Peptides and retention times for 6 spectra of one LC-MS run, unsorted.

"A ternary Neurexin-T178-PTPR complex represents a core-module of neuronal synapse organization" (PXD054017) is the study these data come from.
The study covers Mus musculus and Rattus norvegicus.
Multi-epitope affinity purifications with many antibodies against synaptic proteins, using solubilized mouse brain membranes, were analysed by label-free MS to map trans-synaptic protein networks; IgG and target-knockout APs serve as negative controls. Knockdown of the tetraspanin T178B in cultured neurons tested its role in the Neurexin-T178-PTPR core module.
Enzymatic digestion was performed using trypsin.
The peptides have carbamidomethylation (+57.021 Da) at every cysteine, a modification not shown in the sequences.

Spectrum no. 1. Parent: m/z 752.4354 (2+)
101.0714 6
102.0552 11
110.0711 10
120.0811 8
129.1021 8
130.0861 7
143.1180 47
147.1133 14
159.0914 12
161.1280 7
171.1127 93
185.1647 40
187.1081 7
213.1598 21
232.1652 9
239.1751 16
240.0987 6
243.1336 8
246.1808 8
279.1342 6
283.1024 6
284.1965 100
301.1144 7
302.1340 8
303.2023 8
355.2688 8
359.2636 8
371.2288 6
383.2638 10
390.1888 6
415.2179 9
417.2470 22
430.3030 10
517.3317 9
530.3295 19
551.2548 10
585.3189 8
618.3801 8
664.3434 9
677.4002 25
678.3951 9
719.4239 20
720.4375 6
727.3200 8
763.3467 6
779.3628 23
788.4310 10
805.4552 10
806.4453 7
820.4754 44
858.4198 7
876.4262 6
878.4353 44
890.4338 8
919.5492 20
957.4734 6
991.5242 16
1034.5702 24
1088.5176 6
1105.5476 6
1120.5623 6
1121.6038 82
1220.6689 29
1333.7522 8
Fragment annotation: 147.1133 y1 +K; 246.1808 y2 +V; 359.2636 y3 +L; 430.3030 y4 +A; 517.3317 y5 +S; 618.3801 y6 +T; 719.4239 y7 +T; 820.4754 y8 +T; 919.5492 y9 +V; 1034.5702 y10 +D; 1121.6038 y11 +S; 1220.6689 y12 +V; 1333.7522 y13 +L; 171.1127 b2 +AV; 284.1965 b3 +L; 383.2638 b4 +V; 585.3189 b6 +SD; 129.1021 y1-H2O; 130.0861 y1-NH3; 143.1180 a2; 355.2688 a4; 185.1647 internal VL-CO; 187.1081 internal VS; 213.1598 internal VL; 302.1340 internal VSD; 371.2288 internal SALV; 415.2179 internal LVSD
Candidates, best first:
1. AVLVSDVTTTSALVK - 0.99
Retention time: 52.2 min

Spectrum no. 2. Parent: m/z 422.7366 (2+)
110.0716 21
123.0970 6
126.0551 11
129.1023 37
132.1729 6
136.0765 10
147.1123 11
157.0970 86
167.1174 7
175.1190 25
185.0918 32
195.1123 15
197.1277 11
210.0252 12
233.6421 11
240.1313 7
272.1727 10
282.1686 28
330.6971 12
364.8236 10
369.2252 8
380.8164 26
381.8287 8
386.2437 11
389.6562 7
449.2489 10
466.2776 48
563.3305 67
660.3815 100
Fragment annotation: 175.1190 y1 +R; 272.1727 y2 +P; 369.2252 y3 +P; 466.2776 y4 +P; 233.6421 y4++; 563.3305 y5 +P; 282.1686 y5++; 660.3815 y6 +P; 330.6971 y6++; 185.0918 b2 +SP; 449.2489 y4-NH3; 157.0970 a2; 167.1174 internal PP-CO; 195.1123 internal PP
Candidates, best first:
1. SPPPPPPR - 0.99
Retention time: 17.3 min

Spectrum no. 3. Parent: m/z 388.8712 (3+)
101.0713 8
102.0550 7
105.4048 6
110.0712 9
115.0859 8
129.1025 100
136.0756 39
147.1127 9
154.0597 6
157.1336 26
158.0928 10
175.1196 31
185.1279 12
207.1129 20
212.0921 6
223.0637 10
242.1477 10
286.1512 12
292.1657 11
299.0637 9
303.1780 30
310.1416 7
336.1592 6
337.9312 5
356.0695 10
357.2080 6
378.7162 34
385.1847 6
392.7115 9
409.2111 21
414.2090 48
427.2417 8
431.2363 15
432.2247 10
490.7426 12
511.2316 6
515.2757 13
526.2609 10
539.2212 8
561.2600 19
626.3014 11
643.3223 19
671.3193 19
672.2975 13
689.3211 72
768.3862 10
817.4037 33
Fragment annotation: 175.1196 y1 +R; 303.1780 y2 +Q; 432.2247 y3 +E; 561.2600 y4 +E; 689.3211 y5 +Q; 817.4037 y6 +K; 409.2111 y6++; 490.7426 y7++ +Y; 526.2609 y8++ +A; 185.1279 b2 +LA; 158.0928 y1-NH3; 286.1512 y2-NH3; 414.2090 y3-H2O; 671.3193 y5-H2O; 672.2975 y5-NH3; 336.1592 y5-H2O++; 157.1336 a2; 292.1657 internal YK; 101.0713 imm. Q; 102.0550 imm. E; 136.0756 imm. Y
Candidates, best first:
1. LAYKQEEQR - 0.99
Retention time: 18.6 min

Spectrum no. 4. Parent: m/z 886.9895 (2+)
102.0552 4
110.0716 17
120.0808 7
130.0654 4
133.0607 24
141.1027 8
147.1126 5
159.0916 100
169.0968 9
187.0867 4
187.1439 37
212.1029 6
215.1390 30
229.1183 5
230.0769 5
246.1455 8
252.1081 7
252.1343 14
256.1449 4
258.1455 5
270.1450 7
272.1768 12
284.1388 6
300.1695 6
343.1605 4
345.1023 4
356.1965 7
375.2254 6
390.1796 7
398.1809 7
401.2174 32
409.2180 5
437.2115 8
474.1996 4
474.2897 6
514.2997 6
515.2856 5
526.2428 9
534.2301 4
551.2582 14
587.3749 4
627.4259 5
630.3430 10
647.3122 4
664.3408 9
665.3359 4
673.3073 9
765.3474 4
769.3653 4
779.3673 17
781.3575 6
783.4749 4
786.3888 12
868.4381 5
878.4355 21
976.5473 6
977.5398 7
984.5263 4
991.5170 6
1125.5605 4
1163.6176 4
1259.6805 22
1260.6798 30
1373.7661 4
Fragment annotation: 147.1126 y1 +K; 375.2254 y3 +VE; 474.2897 y4 +V; 587.3749 y5 +I; 976.5473 y8 +NQF; 1259.6805 y10 +PW; 630.3430 y10++; 215.1390 b2 +TL; 401.2174 b3 +W; 514.2997 b4 +L; 258.1455 y2-H2O; 187.1439 a2; 229.1183 internal VE; 256.1449 internal PW-CO; 272.1768 internal LW-CO; 284.1388 internal PW; 300.1695 internal LW; 390.1796 internal NQF; 398.1809 internal PWN; 526.2428 internal PWNQ; 673.3073 internal PWNQF; 786.3888 internal PWNQFI; 102.0552 imm. E; 120.0808 imm. F; 159.0916 imm. W; 1260.6798 y10 isotope
Candidates, best first:
1. TLWLPWNQFIVVEK - 0.99
Retention time: 75.6 min

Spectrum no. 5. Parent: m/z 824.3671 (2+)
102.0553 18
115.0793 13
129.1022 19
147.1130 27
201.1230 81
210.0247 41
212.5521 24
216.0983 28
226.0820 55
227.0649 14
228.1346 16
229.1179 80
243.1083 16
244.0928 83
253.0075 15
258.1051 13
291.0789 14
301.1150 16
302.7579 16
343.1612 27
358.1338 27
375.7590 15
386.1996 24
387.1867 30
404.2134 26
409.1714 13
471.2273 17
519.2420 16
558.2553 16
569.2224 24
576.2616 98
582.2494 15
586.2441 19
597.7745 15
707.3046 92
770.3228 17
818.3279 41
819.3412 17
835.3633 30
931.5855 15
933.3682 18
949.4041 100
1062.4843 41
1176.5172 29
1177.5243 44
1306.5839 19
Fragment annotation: 147.1130 y1 +K; 404.2134 y3 +QE; 519.2420 y4 +D; 576.2616 y5 +G; 707.3046 y6 +M; 835.3633 y7 +Q; 949.4041 y8 +N; 1062.4843 y9 +L; 1176.5172 y10 +N; 229.1179 b2 +VE; 343.1612 b3 +N; 586.2441 b5 +EN; 129.1022 y1-H2O; 386.1996 y3-H2O; 387.1867 y3-NH3; 558.2553 y5-H2O; 818.3279 y7-NH3; 409.1714 y7-H2O++; 569.2224 b5-NH3; 201.1230 a2; 216.0983 internal EN-CO; 226.0820 internal EN-H2O; 228.1346 internal NL; 243.1083 internal NQ; 244.0928 internal EN; 301.1150 internal GDQ; 358.1338 internal NEN; 102.0553 imm. E
Candidates, best first:
1. VENENLNQMGDQEK - 0.99
Retention time: 30.0 min

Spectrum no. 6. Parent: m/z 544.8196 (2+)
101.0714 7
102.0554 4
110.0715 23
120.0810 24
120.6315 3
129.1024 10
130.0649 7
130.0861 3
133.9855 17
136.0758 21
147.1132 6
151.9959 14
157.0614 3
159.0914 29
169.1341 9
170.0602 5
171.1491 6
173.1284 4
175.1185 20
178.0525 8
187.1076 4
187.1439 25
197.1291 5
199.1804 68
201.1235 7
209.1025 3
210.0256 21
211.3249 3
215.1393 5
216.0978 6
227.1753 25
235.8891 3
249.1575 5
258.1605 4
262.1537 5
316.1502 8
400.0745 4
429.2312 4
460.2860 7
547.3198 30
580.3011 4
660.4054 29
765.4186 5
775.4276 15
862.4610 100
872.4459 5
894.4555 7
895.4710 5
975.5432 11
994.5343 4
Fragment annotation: 175.1185 y1 +R; 460.2860 y4 +TAL; 547.3198 y5 +S; 660.4054 y6 +I; 775.4276 y7 +D; 862.4610 y8 +S; 975.5432 y9 +L; 227.1753 b2 +LL; 429.2312 b4 +SD; 199.1804 a2; 173.1284 internal LS-CO; 201.1235 internal LS; 316.1502 internal LSD
Candidates, best first:
1. LLSDISTALR - 0.99
Retention time: 52.8 min